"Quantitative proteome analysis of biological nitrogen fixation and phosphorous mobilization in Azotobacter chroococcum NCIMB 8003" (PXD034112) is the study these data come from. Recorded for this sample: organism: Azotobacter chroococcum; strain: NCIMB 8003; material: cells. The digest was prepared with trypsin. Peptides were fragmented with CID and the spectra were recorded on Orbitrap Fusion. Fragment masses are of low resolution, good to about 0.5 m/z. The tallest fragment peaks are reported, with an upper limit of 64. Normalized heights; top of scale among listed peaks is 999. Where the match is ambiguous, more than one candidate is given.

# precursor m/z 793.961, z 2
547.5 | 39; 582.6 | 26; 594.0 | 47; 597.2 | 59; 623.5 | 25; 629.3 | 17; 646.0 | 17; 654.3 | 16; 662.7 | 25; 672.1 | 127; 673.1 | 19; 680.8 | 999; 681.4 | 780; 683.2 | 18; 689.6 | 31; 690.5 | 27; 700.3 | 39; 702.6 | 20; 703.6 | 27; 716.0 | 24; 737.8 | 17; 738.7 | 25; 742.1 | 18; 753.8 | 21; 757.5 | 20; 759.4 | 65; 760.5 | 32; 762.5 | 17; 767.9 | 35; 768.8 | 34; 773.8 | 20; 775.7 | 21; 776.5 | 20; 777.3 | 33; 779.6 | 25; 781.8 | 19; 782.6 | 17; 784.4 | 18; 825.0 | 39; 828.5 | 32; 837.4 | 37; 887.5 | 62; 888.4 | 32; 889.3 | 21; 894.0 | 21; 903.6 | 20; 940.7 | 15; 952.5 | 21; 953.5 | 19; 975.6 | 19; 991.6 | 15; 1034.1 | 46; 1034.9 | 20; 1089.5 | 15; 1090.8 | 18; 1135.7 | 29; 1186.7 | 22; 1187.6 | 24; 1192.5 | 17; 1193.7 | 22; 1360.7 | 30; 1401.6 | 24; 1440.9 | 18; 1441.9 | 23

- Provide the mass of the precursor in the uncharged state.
  1585.907 Da, obtained as 2 × (m/z − 1.00728).

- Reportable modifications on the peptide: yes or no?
  No, none.

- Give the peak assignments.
  759.4 → y7
887.5 → y8
1135.7 → y10
1360.7 → y12
680.8 → y12^2
700.3 → b6
828.5 → b7
672.1 → y12-H2O^2
760.5 → y7 M+1
888.4 → y8 M+1

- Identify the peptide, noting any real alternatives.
  LLPQTFQGSNLQIK
Probability correct: 0.99

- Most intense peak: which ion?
  At m/z 680.8 the ion is y12^2, which denotes the last 12 residues (PQTFQGSNLQIK), charge 2+.

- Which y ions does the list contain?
  y7, y8, y10 and y12.